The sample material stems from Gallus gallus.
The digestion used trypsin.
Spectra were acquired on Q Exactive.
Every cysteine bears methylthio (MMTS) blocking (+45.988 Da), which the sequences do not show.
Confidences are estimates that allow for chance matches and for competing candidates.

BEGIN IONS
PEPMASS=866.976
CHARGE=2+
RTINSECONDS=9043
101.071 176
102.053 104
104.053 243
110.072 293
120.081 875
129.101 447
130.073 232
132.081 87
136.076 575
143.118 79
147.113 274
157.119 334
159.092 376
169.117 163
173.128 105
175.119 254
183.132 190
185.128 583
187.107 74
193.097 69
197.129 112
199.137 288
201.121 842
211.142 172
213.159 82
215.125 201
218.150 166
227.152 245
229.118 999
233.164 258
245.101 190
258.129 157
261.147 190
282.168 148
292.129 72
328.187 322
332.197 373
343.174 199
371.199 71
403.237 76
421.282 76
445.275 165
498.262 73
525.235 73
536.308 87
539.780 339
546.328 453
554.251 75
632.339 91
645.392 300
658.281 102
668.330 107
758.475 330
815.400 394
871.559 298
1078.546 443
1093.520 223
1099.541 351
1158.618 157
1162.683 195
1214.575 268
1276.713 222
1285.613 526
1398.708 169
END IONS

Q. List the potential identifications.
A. DLVENYQLLVTNLAK - very strong

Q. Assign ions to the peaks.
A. 147.113: y1 +K; 218.150: y2 +A; 445.275: y4 +NL; 546.328: y5 +T; 645.392: y6 +V; 758.475: y7 +L; 871.559: y8 +L; 1162.683: y10 +YQ; 1276.713: y11 +N; 229.118: b2 +DL; 328.187: b3 +V; 129.101: y1-H2O; 554.251: b5-NH3; 201.121: a2; 101.071: Imm-Q; 136.076: Imm-Y

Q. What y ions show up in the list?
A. y1, y2, y4, y5, y6, y7, y8, y10 and y11.